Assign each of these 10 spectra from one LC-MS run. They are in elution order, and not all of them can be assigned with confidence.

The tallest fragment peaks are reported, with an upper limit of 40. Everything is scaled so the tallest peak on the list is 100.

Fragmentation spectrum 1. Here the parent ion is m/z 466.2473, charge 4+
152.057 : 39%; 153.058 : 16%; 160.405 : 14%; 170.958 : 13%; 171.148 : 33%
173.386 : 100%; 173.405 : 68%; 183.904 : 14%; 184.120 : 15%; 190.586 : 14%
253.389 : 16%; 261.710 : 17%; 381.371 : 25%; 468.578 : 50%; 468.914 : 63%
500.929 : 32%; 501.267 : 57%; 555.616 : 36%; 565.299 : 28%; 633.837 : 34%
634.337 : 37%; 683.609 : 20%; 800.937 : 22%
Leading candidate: VVYPHHGAAIIEDRER (90%)
Elemental formula: C82H128N26O24 | Theoretical neutral mass: 1860.9595 Da | Precursor error: +0.3 ppm | Matched intensity: 44% | Protein match: RNA polymerase-binding transcription factor CarD (carD, A0A0D8FXJ4) | Location: 9-24 | Observed mass: 1860.960 Da
Ion assignments:
* 171.148 = a2+
* 468.578 = y12+++
* 468.914 = y12+++ isotope
* 500.929 = y13+++
* 501.267 = y8++
* 565.299 = y10++
* 633.837 = y11++
* 634.337 = y11++ isotope

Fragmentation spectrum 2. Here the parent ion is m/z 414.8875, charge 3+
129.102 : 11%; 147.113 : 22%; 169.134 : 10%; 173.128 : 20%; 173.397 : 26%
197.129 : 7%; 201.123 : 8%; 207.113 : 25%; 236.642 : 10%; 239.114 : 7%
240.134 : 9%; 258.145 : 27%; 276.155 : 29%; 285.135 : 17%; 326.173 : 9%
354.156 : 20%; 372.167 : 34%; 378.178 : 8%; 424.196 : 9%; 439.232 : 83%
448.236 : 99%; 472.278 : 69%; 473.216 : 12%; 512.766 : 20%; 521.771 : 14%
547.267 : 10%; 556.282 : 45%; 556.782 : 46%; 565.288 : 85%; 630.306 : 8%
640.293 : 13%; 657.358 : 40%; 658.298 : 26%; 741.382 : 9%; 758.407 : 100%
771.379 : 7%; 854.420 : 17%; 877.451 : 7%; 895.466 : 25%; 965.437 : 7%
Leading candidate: ISFHTGQPVEK (99%)
Elemental formula: C56H87N15O17 | Theoretical neutral mass: 1241.6404 Da | Precursor error: +0.2 ppm | Matched intensity: 86% | Protein match: ATP-dependent Clp protease proteolytic subunit (clpP1, A0A0D8FVW7) | Location: 171-181 | Observed mass: 1241.641 Da
Ion assignments:
* 129.102 = y1-H2O+
* 147.113 = y1+
* 169.134 = internal PV-CO
* 173.128 = a2+
* 197.129 = internal PV
* 201.123 = b2+
* 236.642 = y4++
* 239.114 = internal HT
* 258.145 = y2-H2O+
* 276.155 = y2+
* 285.135 = internal FH
* 326.173 = internal PVE
* 354.156 = internal SFH-H2O
* 372.167 = internal SFH
* 424.196 = internal HTGQ
* 439.232 = y8-H2O++
* 448.236 = y8++
* 472.278 = y4+
* 473.216 = internal SFHT
* 512.766 = y9-H2O++
* 521.771 = y9++
* 556.282 = y10-H2O++
* 556.782 = y10-H2O++ isotope
* 565.288 = y10++
* 657.358 = y6+
* 741.382 = y7-NH3+
* 758.407 = y7+
* 771.379 = b7+
* 877.451 = y8-H2O+
* 895.466 = y8+

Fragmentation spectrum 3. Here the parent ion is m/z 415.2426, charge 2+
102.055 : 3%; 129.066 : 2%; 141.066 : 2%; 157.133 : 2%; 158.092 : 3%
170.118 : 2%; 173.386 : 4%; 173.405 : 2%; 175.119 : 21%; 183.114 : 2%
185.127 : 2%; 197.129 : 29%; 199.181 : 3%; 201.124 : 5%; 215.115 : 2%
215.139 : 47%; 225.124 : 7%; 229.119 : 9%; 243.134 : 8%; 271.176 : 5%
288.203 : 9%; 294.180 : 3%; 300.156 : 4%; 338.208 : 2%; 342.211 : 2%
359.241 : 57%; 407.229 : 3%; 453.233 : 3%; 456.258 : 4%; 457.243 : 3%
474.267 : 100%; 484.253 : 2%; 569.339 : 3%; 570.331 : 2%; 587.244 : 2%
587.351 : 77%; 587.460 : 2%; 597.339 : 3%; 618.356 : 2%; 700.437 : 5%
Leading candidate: ELLDALR (99%)
Elemental formula: C36H64N10O12 | Theoretical neutral mass: 828.4705 Da | Precursor error: +0.2 ppm | Matched intensity: 86% | Protein match: Anion-transporting ATPase (FEAC_18510, A0A0D8FVU0) | Location: 339-345 | Observed mass: 828.471 Da
Ion assignments:
* 102.055 = a1+
* 157.133 = internal AL-CO
* 158.092 = y1-NH3+
* 175.119 = y1+
* 185.127 = internal AL
* 201.124 = internal LD-CO
* 215.139 = a2+
* 225.124 = b2-H2O+
* 229.119 = internal LD
* 243.134 = b2+
* 271.176 = y2-NH3+
* 288.203 = y2+
* 294.180 = y5++
* 300.156 = internal LDA
* 338.208 = b3-H2O+
* 342.211 = y3-NH3+
* 359.241 = y3+
* 453.233 = b4-H2O+
* 456.258 = y4-H2O+
* 457.243 = y4-NH3+
* 474.267 = y4+
* 569.339 = y5-H2O+
* 570.331 = y5-NH3+
* 587.351 = y5+
* 700.437 = y6+

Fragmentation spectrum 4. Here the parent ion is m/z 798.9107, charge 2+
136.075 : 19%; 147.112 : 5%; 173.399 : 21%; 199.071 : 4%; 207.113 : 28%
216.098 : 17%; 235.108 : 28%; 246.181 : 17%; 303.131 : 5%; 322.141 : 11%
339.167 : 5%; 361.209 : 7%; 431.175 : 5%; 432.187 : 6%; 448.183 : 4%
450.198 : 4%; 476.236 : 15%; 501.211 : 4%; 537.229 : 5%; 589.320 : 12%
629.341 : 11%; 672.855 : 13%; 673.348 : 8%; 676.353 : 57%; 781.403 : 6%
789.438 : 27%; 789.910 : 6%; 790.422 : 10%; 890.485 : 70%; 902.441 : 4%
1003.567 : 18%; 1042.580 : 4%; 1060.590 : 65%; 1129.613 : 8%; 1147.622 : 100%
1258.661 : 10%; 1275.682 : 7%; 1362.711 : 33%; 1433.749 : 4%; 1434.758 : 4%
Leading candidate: YASQSGLTISIDDVK (99%)
Elemental formula: C69H113N17O26 | Theoretical neutral mass: 1595.8043 Da | Precursor error: +1.6 ppm | Matched intensity: 92% | Protein match: DNA-directed RNA polymerase subunit beta' (rpoC, A0A0D8FX28) | Location: 717-731 | Observed mass: 1595.807 Da
Ion assignments:
* 136.075 = immonium Y
* 147.112 = y1+
* 207.113 = a2+
* 216.098 = internal SQ
* 235.108 = b2+
* 246.181 = y2+
* 303.131 = internal SQS
* 322.141 = b3+
* 361.209 = y3+
* 431.175 = internal SIDD
* 432.187 = b4-H2O+
* 450.198 = b4+
* 476.236 = y4+
* 537.229 = b5+
* 589.320 = y5+
* 629.341 = y12-H2O++
* 672.855 = y13-H2O++
* 673.348 = y13-NH3++
* 676.353 = y6+
* 789.438 = y7+
* 789.910 = parent-H2O++
* 890.485 = y8+
* 1003.567 = y9+
* 1042.580 = y10-H2O+
* 1060.590 = y10+
* 1129.613 = y11-H2O+
* 1147.622 = y11+
* 1258.661 = y12-NH3+
* 1275.682 = y12+
* 1362.711 = y13+
* 1433.749 = y14+
* 1434.758 = y14+ isotope

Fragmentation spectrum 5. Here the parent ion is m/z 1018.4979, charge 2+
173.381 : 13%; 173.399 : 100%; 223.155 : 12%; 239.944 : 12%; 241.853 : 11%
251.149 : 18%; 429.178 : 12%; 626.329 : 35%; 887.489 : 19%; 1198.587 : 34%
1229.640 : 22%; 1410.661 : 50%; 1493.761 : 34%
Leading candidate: HIFLDPDPEPEVSWQAR (60%)
Observed mass: 2034.981 Da
Ion assignments:
* 223.155 = a2+
* 251.149 = b2+
* 626.329 = b5+
* 1198.587 = y10+
* 1410.661 = y12+

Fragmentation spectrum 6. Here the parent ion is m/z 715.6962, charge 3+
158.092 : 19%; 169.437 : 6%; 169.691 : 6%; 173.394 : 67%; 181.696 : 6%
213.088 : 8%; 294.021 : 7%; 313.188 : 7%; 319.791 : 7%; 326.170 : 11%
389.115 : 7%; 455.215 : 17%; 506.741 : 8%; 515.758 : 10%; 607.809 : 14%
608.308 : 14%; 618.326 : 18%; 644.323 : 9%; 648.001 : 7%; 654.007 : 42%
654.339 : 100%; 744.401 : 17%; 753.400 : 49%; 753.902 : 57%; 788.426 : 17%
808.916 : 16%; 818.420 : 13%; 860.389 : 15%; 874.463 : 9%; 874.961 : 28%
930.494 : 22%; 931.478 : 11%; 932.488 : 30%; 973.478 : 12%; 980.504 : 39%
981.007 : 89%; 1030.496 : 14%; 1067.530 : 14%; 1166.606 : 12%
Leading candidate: NAPDLEPEVIHWAQIQER (90%)
Elemental formula: C95H145N27O30 | Theoretical neutral mass: 2144.0651 Da | Precursor error: +0.8 ppm | Matched intensity: 49% | Protein match: Trehalose 6-phosphate phosphatase (otsB, A0A0D8FWF6) | Location: 127-144 | Observed mass: 2144.067 Da
Ion assignments:
* 158.092 = a2+
* 313.188 = internal AQI
* 326.170 = internal PDL
* 455.215 = internal PDLE
* 608.308 = b11++
* 654.007 = y16+++
* 744.401 = y6+
* 753.400 = y12++
* 753.902 = y12++ isotope
* 808.916 = y13-H2O++
* 874.463 = y14++
* 930.494 = y7+
* 980.504 = y16++
* 981.007 = y16++ isotope
* 1067.530 = y8+

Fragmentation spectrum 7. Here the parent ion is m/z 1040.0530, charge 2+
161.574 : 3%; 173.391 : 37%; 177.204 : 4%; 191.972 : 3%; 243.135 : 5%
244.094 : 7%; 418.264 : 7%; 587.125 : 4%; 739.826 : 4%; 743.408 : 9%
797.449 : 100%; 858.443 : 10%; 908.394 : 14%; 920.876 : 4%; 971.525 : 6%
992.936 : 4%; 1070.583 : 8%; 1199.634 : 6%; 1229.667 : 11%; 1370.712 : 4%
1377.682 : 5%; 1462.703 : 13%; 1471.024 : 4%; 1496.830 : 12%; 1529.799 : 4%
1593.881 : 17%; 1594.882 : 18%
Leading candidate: EIAGDPPGINQEDLLVSIAK (90%)
Elemental formula: C91H151N23O32 | Theoretical neutral mass: 2078.0895 Da | Precursor error: +0.9 ppm | Matched intensity: 55% | Protein match: AAA ATPase forming ring-shaped complexes (mpa, A0A0D8FXC0) | Location: 507-526 | Observed mass: 2078.091 Da
Ion assignments:
* 243.135 = b2+
* 244.094 = internal AGD
* 418.264 = y4+
* 797.449 = y15++
* 1229.667 = y11+
* 1496.830 = y14+
* 1593.881 = y15+
* 1594.882 = y15+ isotope

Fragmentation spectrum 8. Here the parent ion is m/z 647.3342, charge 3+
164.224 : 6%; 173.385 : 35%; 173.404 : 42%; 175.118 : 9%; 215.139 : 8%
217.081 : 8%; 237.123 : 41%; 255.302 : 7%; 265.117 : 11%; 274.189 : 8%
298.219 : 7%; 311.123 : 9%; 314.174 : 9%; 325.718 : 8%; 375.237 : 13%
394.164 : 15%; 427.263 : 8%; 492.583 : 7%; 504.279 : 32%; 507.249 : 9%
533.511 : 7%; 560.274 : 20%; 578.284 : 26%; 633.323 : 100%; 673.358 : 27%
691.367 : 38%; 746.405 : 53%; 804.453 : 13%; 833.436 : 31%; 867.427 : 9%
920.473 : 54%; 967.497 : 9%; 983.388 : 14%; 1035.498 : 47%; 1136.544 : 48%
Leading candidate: TYELALITDSSLEETVR (99%)
Elemental formula: C84H138N20O32 | Theoretical neutral mass: 1938.9786 Da | Precursor error: +1.1 ppm | Matched intensity: 79% | Protein match: Small ribosomal subunit protein bS6 (rpsF, A0A0D8FV68) | Location: 13-29 | Observed mass: 1938.981 Da
Ion assignments:
* 175.118 = y1+
* 215.139 = internal IT
* 217.081 = internal TD
* 237.123 = a2+
* 265.117 = b2+
* 274.189 = y2+
* 314.174 = internal ELA
* 375.237 = y3+
* 394.164 = b3+
* 504.279 = y4+
* 507.249 = b4+
* 560.274 = b5-H2O+
* 578.284 = b5+
* 633.323 = y5+
* 673.358 = b6-H2O+
* 691.367 = b6+
* 746.405 = y6+
* 804.453 = b7+
* 833.436 = y7+
* 920.473 = y8+
* 1035.498 = y9+
* 1136.544 = y10+

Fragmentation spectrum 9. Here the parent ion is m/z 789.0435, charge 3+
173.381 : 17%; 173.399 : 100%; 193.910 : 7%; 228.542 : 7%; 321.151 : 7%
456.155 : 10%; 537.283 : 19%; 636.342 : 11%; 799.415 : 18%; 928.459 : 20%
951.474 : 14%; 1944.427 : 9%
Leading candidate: IAAHQMEVAEEDLEYVGASFR (90%)
Elemental formula: C103H157N27O35S | Theoretical neutral mass: 2364.1056 Da | Precursor error: +1.3 ppm | Matched intensity: 34% | Protein match: Carbon monoxide dehydrogenase large chain (cutL1, A0A0D8FW69) | Location: 576-596 | Observed mass: 2364.109 Da
Ion assignments:
* 537.283 = y5+
* 636.342 = y6+
* 799.415 = y7+
* 928.459 = y8+
* 951.474 = b9+

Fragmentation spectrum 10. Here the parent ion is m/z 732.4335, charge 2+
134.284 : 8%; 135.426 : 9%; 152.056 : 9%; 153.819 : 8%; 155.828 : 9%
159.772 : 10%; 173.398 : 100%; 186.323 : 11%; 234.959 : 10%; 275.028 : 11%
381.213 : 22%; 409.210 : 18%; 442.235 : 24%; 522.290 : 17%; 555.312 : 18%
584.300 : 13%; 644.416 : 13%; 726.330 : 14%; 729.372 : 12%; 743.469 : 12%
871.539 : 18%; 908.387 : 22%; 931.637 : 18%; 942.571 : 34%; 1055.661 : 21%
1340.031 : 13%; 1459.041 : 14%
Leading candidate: [Gln->pyro-Glu]-QPSILAQVITAALR (90%)
Elemental formula: C66H114N18O19 | Theoretical neutral mass: 1462.8508 Da | Precursor error: +1.1 ppm | Matched intensity: 32% | Protein match: Putative gamma-glutamyltransferase YwrD (ywrD, A0A0D8FZ09) | Location: 417-430 | Observed mass: 1462.852 Da
Ion assignments:
* 381.213 = a4+
* 409.210 = b4+
* 522.290 = b5+
* 644.416 = y6+
* 743.469 = y7+
* 871.539 = y8+
* 942.571 = y9+
* 1055.661 = y10+

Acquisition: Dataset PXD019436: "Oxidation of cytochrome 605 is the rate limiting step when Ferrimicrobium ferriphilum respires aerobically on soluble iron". Organism of origin: Ferrimicrobium acidiphilum DSM 19497. Recorded for this sample: run type: fraction series; strain: DSM 19497; material: cells; fraction: basic reverse phase fraction 08. Protease for the digest: trypsin. Acquired on Orbitrap Fusion with HCD.